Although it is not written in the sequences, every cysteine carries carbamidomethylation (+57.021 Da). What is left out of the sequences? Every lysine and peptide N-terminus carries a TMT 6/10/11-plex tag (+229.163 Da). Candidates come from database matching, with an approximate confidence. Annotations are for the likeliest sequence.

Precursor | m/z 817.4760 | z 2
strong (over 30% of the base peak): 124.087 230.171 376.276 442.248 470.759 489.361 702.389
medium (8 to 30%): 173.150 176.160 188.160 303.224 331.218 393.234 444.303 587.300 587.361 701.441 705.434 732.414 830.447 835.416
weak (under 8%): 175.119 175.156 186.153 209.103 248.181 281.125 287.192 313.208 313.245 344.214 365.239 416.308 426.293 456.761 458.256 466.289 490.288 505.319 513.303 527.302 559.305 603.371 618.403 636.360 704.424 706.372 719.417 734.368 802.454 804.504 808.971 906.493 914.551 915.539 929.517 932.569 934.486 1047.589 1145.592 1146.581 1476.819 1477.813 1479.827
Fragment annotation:
* 376.276 = y1
* 489.361 = y2
* 618.403 = y3
* 705.434 = y4
* 804.504 = y5
* 932.569 = y6
* 1047.589 = y7
* 331.218 = b1
* 444.303 = b2
* 587.361 = b3
* 702.389 = b4
* 830.447 = b5
* 929.517 = b6
* 1145.592 = b8
* 914.551 = y6-H2O
* 915.539 = y6-NH3
* 426.293 = b2-H2O
* 303.224 = a1
* 416.308 = a2
* 802.454 = a5
* 230.171 = intact tag
Top hit: TLE[Methyl]DQVSELK, probability 90%
Chemical formula: C66[13C]8H126N14[15N]2O24 | Matched intensity: 52% | Cleavages seen: 9 of 9 | Order not fixed by the main ion series: none

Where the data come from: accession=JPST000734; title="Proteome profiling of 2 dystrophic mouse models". Sample species: Mus musculus. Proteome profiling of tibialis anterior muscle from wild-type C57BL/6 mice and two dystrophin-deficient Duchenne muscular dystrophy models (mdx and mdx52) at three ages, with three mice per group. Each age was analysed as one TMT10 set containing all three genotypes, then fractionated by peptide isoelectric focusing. The sample: strain: C57BL/6 background; material: tibialis anterior muscle; health: mixed: healthy and Duchenne muscular dystrophy models; time: 80 weeks of age; multiplexed genotypes: wild type, mdx, mdx52 (3 mice each); fraction: IEF fraction 41. Proteins were digested with trypsin. Fragment spectra were generated by HCD and measured on Q Exactive.